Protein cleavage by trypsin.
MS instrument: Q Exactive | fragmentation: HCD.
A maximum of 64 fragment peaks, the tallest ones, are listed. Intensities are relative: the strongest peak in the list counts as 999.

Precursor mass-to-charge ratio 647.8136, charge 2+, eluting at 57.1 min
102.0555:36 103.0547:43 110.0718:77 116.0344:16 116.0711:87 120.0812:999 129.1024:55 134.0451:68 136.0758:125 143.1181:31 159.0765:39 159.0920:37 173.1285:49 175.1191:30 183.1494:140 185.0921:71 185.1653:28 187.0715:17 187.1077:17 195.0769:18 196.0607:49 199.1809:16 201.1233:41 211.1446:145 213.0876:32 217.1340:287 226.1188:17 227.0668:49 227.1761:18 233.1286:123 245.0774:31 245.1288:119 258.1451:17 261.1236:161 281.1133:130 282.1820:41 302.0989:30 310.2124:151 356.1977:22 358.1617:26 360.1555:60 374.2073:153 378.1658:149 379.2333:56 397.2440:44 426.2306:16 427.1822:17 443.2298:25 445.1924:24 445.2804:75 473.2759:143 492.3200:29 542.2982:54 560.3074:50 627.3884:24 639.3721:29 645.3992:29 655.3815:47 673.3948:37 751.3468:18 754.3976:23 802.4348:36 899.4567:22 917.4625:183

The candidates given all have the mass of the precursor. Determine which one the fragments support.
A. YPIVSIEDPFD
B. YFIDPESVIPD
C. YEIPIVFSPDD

A, i.e. YPIVSIEDPFD. Matched b and y ion counts: 10 for A, 1 for B and 1 for C.

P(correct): 99%
Assignments:
m/z 102.0555: imm. E
m/z 116.0344: y(1)-H2O
m/z 120.0812: imm. F
m/z 134.0451: y(1)
m/z 136.0758: imm. Y
m/z 173.1285: internal SI-CO
m/z 183.1494: internal PI-CO
m/z 185.0921: internal DP-CO
m/z 187.1077: internal VS
m/z 201.1233: internal SI
m/z 211.1446: internal PI
m/z 213.0876: internal DP
m/z 217.1340: internal PF-CO
m/z 227.0668: internal ED-H2O
m/z 233.1286: a(2)
m/z 245.0774: internal ED
m/z 245.1288: internal PF
m/z 261.1236: b(2)
m/z 281.1133: y(2)
m/z 310.2124: internal PIV
m/z 356.1977: b(3)-H2O
m/z 358.1617: internal IED
m/z 360.1555: y(3)-H2O
m/z 374.2073: b(3)
m/z 378.1658: y(3)
m/z 397.2440: internal PIVS
m/z 445.1924: internal SIED
m/z 445.2804: a(4)
m/z 473.2759: b(4)
m/z 542.2982: b(5)-H2O
m/z 560.3074: b(5)
m/z 639.3721: internal PIVSIE
m/z 645.3992: a(6)
m/z 655.3815: b(6)-H2O
m/z 673.3948: b(6)
m/z 802.4348: b(7)
m/z 899.4567: b(8)-H2O
m/z 917.4625: b(8)